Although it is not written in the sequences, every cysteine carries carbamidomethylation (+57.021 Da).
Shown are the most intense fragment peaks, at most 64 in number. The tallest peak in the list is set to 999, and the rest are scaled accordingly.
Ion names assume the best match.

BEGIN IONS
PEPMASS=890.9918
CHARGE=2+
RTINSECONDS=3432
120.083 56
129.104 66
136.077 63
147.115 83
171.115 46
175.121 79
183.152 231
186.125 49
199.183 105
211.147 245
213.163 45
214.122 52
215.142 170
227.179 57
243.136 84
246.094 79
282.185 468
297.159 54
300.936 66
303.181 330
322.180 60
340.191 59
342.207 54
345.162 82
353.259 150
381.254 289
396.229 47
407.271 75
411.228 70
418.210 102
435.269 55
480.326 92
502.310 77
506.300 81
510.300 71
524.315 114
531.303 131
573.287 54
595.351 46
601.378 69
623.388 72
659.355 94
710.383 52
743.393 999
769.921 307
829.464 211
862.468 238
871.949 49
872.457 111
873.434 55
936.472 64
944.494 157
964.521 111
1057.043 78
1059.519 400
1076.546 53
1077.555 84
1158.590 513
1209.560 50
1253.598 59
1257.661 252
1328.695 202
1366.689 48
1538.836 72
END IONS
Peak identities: y1 +R 175.121 | y2 +Q 303.181 | y3 +D 418.210 | y5 +QI 659.355 | y7 +GL 829.464 | y8 +N(deam) 944.494 | y9 +D 1059.519 | y10 +V 1158.590 | y11 +V 1257.661 | y12 +A 1328.695 | y14 +PL 1538.836 | y14++ 769.921 | b2 +EI 243.136 | b3 +P 340.191 | b5 +LA 524.315 | b6 +V 623.388 | b3-H2O 322.180 | b4-H2O 435.269 | b5-H2O 506.300 | a2 215.142 | internal PLA 282.185 | internal PLAV 381.254 | internal PLAVV 480.326 | internal PLAVVD 595.351
First choice: EIPLAVVDN(deam)GLQIDQR
Assignment confidence: 99%
PTMs: deamidation on N9
Molecular formula: C77H129N21O27
Matched intensity: 50%
Bonds covered: 12 of 15
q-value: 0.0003
From protein: M15 family metallopeptidase (RAK27_00980, A0AAW9JXZ7)
Location: 81-96

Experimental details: Sample details: material: bacterial cells; medium: meat simulation medium; time: exponential growth phase. The peptides result from digestion with trypsin. The spectra come from Q Exactive HF-X, and fragmentation was by HCD.